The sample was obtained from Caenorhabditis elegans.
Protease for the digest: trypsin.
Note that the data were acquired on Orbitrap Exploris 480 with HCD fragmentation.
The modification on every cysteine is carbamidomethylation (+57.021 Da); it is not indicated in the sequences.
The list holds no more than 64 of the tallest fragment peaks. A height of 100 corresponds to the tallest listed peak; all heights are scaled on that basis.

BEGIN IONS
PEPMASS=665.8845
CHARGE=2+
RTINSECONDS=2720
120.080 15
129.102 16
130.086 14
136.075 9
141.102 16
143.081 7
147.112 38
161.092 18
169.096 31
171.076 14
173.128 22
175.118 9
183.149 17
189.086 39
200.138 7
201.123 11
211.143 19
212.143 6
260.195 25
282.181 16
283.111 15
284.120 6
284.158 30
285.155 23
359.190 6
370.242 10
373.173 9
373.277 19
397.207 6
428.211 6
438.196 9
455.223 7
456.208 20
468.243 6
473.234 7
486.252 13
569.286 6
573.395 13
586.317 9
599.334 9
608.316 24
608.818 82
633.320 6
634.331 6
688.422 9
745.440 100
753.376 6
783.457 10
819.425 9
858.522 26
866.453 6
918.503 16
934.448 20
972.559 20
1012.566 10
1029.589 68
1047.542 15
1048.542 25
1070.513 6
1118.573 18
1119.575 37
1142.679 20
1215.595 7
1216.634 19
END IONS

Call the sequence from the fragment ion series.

In neutral form, the 2+ precursor at m/z 665.8845 has a mass of 1329.754 Da.

We read the y series from the C-terminus, starting from water plus a proton (19.018):
y1 147.112: +128.094 = K
y2 260.195: +113.083 = L/I
y3 373.277: +113.082 = L/I
y5 573.395: +200.118 = maybe L/I + S, or T + V; order not shown
y6 688.422: +115.027 = D
y7 745.440: +57.018 = G
y8 858.522: +113.082 = L/I
y9 972.559: +114.037 = N
y10 1029.589: +57.030 = G
y11 1142.679: +113.090 = L/I
Subtract the last y ion from the whole peptide (MH+): 188.08 = maybe S + T; order not shown

b ladder, starting at 1.007 for a proton, read from the N-terminus:
b2 189.086: +188.079 = maybe G + M, or S + T; order not shown
b4 359.190: +170.104 = maybe A + V, or G + L/I; order not shown
b5 473.234: +114.044 = N
b6 586.317: +113.083 = L/I

Putting the steps together: (188.079 Da)LGNLGD(200.118 Da)LLK. This is not a full sequence. Mass does not tell L from I, so L stands for either.

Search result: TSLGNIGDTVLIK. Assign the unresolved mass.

Gap 188.079 -> TS (188.080)
Gap 200.118 -> TV (200.116)
The peptide's calculated mass is 1329.750 Da.

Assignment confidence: secure, 99%
Peak annotations: [(129.102, "y1-H2O"), (130.086, "y1-NH3"), (147.112, "y1"), (161.092, "a2"), (171.076, "b2-H2O"), (173.128, "SL-CO internal"), (189.086, "b2"), (201.123, "SL internal"), (260.195, "y2"), (284.158, "b3-H2O"), (285.155, "LGN internal"), (359.190, "b4"), (373.277, "y3"), (455.223, "b5-H2O"), (456.208, "b5-NH3"), (473.234, "b5"), (569.286, "b6-NH3"), (573.395, "y5"), (586.317, "b6"), (688.422, "y6"), (745.440, "y7"), (858.522, "y8"), (972.559, "y9"), (1012.566, "y10-NH3"), (1029.589, "y10"), (1142.679, "y11")]